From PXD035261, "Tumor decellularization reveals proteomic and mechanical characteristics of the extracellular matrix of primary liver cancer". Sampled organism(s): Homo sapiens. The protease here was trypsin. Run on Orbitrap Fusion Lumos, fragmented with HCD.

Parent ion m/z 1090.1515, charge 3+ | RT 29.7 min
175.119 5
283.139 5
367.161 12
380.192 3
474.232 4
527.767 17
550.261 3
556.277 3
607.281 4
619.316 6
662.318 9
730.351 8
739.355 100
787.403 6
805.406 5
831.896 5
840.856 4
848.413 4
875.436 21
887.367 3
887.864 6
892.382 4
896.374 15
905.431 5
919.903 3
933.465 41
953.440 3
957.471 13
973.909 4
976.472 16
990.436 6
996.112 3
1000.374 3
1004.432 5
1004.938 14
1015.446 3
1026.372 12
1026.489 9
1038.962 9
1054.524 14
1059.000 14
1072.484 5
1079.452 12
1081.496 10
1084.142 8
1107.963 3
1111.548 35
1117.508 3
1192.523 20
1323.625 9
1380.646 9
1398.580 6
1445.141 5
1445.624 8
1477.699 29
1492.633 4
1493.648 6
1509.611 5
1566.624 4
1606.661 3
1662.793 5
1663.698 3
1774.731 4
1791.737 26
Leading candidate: GPAGPP[Oxidation]GGP[Oxidation]GDKGDP[Oxidation]GEDGQPGPDGPP[Oxidation]GPAGTTGQR [0.40]
Precursor neutral mass: 3267.433 Da
Fragment annotation: y1 175.119, b4 283.139, int. PGPD 367.161, b5 380.192, y11++ 527.767, b7 550.261, y12++ 556.277, b8 607.281, y6 619.316, y14++ 662.318, y16-H2O++ 730.351, y16++ 739.355, y8 787.403, y18++ 831.896, b20-H2O++ 887.367, b20-NH3++ 887.864, b11 892.382, b20++ 896.374, y10 957.471, y22++ 1038.962, y11 1054.524, b24++ 1079.452, p-H2O+++ 1084.142, b25++ 1107.963, y12 1111.548, b14 1192.523, y14 1323.625, y15 1380.646, y31++ 1445.141, y16 1477.699, y32++ 1493.648, b18 1606.661, y18 1662.793, b20 1791.737